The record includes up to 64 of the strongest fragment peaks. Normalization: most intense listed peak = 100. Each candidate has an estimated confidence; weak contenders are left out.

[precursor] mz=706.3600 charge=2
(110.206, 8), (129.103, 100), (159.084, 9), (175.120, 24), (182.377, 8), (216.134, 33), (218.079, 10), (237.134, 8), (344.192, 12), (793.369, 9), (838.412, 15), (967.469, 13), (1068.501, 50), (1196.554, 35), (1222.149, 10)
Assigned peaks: y1+ 175.120; y6+ 838.412; y7+ 967.469; y8+ 1068.501; y9+ 1196.554; b2+ 216.134; b3+ 344.192
Potential peptides: {"SKQTEC[Carbamidomethyl]LNYIR": "probable, 90%"}
Mods: carbamidomethylation on C6
Explained intensity: 53%
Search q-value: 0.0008
Taxon: Homo sapiens
Measured neutral mass: 1410.705 Da

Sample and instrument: Source organism: Homo sapiens. Conditions of this sample: run type: fraction series; material: kidney cortex biopsy, pooled; fraction: gel slice 06. Proteins were subjected to digestion with trypsin. Mass spectrometer: Q Exactive HF.